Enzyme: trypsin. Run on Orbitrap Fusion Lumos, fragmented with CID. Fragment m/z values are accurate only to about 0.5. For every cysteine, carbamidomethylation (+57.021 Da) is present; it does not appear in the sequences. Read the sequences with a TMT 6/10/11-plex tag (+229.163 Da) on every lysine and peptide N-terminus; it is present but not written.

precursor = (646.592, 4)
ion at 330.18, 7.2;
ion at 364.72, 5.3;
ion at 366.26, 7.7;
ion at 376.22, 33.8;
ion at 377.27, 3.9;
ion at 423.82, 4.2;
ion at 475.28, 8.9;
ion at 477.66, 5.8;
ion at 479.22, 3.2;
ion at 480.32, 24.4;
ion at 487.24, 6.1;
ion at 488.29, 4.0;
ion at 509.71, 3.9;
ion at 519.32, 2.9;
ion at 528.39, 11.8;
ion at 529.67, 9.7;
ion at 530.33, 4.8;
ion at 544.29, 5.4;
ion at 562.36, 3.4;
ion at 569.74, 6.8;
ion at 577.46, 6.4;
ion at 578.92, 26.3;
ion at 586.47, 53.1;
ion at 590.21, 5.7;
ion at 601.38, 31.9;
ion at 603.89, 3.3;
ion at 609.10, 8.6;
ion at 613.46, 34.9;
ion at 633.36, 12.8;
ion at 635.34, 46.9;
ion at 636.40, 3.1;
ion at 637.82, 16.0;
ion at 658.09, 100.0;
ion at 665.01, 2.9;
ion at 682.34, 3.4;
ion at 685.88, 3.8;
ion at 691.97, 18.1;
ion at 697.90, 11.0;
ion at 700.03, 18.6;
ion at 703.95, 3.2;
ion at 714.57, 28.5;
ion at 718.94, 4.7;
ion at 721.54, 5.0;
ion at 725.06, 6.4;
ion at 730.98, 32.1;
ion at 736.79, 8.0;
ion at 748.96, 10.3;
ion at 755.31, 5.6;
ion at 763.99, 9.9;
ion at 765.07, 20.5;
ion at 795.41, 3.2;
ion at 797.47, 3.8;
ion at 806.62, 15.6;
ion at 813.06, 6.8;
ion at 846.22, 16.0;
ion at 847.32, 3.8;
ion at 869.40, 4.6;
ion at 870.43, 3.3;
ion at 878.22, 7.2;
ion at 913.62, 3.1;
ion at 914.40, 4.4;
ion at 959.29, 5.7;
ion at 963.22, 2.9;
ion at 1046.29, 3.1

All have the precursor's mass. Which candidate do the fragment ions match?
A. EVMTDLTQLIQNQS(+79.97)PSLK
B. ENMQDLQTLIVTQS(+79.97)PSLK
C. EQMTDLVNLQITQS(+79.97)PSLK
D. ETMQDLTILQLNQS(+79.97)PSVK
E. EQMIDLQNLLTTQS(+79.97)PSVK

Choose E, EQMIDLQNLLTTQS(+79.97)PSVK.

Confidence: high, 95%
Matched peaks:
b9²⁺	658.09
y9-H3PO4²⁺	586.47
y9²⁺	635.34
y1	376.22
b8²⁺	601.38
b10²⁺	714.57
y8²⁺	578.92
b6²⁺	480.32
b11²⁺	765.07
y11-H3PO4²⁺	700.03
y10²⁺	691.97
b5	846.22
b12-H2O²⁺	806.62
y7²⁺	528.39
y11²⁺	748.96
y12-H3PO4²⁺	763.99
y8-H3PO4²⁺	529.67
y2	475.28
y12²⁺	813.06
b2	487.24
b6	959.29
a3	590.21
y5-H3PO4²⁺	364.72
y13²⁺	869.40
y1 isotope	377.27
b5 isotope	847.32
y3	562.36
y7-H3PO4²⁺	479.22